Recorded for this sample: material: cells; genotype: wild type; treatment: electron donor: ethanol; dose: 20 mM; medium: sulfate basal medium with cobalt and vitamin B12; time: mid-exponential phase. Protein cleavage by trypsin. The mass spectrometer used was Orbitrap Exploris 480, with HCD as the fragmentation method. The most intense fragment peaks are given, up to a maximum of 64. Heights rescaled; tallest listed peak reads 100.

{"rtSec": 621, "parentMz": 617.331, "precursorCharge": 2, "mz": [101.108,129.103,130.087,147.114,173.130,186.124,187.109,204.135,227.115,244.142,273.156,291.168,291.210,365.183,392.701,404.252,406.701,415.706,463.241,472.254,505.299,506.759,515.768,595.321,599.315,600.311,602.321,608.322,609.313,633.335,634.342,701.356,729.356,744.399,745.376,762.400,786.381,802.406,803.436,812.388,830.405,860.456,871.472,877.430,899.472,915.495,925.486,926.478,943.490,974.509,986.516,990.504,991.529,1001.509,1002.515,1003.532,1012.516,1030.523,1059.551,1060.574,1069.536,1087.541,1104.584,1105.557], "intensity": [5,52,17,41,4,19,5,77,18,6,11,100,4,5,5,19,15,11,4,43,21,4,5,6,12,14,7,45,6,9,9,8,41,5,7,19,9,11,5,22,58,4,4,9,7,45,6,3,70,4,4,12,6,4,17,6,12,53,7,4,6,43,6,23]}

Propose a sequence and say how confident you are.
SRIDQETLSGK (99%)

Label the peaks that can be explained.
y1 147.114 | y2 204.135 | y3 291.168 | y4 404.252 | y5 505.299 | y6 634.342 | y7 762.400 | y8 877.430 | b2 244.142 | b4 472.254 | b5 600.311 | b6 729.356 | b6(2+) 365.183 | b7 830.405 | b7(2+) 415.706 | b8 943.490 | b9 1030.523 | b9(2+) 515.768 | b10 1087.541 | y1-H2O 129.103 | y1-NH3 130.087 | y2-H2O 186.124 | y2-NH3 187.109 | y3-H2O 273.156 | y7-H2O 744.399 | y7-NH3 745.376 | b2-NH3 227.115 | b7-H2O 812.388 | b7-H2O(2+) 406.701 | b8-H2O 925.486 | b8-H2O(2+) 463.241 | b9-H2O 1012.516 | b9-H2O(2+) 506.759 | b10-H2O 1069.536 | a6 701.356 | a7 802.406 | a8 915.495 | a10 1059.551 | prec-H2O(2+) 608.322 | imm(K) 101.108